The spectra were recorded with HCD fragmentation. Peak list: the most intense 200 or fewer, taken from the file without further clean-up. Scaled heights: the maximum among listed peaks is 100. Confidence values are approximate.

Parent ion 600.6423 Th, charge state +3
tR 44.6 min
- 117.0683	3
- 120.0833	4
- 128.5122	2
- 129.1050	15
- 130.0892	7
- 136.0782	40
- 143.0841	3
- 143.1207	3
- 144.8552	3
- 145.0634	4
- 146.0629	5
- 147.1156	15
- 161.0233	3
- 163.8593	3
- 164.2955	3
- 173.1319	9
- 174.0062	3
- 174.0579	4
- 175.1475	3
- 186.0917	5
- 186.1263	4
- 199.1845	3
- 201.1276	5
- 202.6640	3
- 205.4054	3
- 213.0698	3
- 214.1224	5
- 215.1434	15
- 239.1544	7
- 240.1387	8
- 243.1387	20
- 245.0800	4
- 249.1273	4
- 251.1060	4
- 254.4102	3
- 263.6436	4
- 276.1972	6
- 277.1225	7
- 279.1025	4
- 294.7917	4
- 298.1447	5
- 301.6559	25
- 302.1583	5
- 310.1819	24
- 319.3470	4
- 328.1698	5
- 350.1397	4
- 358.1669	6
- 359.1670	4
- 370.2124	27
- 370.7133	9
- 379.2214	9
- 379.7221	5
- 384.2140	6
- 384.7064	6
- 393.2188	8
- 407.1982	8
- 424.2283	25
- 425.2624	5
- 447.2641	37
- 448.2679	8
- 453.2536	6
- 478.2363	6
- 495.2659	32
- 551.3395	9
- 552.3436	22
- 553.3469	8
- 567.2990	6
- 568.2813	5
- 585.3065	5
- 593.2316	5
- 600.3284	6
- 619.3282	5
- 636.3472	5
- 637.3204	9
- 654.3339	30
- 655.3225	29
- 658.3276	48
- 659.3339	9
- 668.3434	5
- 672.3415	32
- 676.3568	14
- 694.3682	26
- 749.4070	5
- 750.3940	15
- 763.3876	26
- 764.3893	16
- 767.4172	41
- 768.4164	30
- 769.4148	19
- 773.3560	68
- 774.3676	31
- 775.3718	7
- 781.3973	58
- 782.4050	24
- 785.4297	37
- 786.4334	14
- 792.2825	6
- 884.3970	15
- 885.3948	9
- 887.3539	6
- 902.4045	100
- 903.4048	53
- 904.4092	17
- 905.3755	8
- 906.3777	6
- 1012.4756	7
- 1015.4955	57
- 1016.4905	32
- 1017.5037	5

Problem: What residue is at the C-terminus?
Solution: That is lysine (K).

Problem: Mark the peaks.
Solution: 147.1156 is y1 +K, 310.1819 is y2 +Y, 424.2283 is y3 +N, 495.2659 is y4 +A, 658.3276 is y5 +Y, 773.3560 is y6 +D, 902.4045 is y7 +E, 1015.4955 is y8 +L, 129.1050 is b2^2 +KK, 186.1263 is b3^2 +N, 130.0892 is y1-17, 407.1982 is y3-17, 478.2363 is y4-17, 884.3970 is y7-18, 763.3876 is y13-18^2, 350.1397 is internal-DYA, 358.1669 is internal-LED, 136.0782 is immonium Y, 659.3339 is y5 isotope, 885.3948 is y7-18 isotope, 903.4048 is y7 isotope, 904.4092 is y7 2nd isotope, 1016.4905 is y8 isotope

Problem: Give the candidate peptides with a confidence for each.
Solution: {"KKNVDSILEDYANYK": "highly likely, 90%"}

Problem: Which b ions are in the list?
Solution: b2 and b3.